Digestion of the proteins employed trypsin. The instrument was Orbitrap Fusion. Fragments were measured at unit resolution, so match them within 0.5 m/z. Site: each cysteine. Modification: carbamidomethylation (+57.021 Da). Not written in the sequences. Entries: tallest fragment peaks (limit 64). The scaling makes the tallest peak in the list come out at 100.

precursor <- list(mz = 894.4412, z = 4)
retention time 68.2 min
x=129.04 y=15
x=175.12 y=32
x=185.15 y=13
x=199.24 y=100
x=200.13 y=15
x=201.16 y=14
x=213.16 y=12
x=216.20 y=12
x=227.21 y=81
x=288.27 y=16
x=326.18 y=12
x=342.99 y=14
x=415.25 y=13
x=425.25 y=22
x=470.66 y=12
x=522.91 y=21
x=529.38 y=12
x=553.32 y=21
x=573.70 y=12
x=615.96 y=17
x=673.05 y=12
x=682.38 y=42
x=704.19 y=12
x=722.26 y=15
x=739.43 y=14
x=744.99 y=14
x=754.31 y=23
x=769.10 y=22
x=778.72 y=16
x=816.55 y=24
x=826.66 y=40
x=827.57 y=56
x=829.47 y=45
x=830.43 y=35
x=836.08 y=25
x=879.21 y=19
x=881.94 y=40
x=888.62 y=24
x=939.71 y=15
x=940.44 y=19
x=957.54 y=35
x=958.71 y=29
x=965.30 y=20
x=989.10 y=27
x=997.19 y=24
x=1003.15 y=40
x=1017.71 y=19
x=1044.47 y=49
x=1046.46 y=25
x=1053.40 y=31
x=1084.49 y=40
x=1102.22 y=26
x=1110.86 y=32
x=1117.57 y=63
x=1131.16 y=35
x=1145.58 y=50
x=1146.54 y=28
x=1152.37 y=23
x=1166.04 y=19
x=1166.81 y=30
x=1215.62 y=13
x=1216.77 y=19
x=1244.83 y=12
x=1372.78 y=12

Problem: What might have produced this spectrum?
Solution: ILVNELAMRPHNSGHWTMDGAVTSQFEQHLR 99%

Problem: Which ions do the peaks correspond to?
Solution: y(1) 175.12, y(2) 288.27, y(3) 425.25, y(3)^2 213.16, y(4) 553.32, y(6) 829.47, y(6)^2 415.25, y(7) 957.54, y(8)^2 522.91, y(9) 1145.58, y(12) 1372.78, y(26)^3 1003.15, b(2) 227.21, b(3) 326.18, b(19)^2 1102.22, b(20)^3 754.31, b(21)^2 1166.04, b(22)^2 1215.62, y(7)-NH3 940.44, b(15)-H2O^2 826.66, a(2) 199.24, y(5) or b(6) 682.38, y(25)^3 or b(26)^3 965.30, y(8) or b(18)^2 1044.47, y(9) 13C 1146.54

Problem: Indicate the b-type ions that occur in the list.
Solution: b2, b3, b19, b20, b21 and b22.

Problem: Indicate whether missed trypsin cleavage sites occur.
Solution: No site was missed.

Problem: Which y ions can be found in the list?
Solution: y1, y2, y3, y4, y6, y7, y8, y9, y12 and y26.

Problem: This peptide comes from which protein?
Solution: N5-carboxyaminoimidazole ribonucleotide synthase (purK, I7FHE6), residues 275 to 305.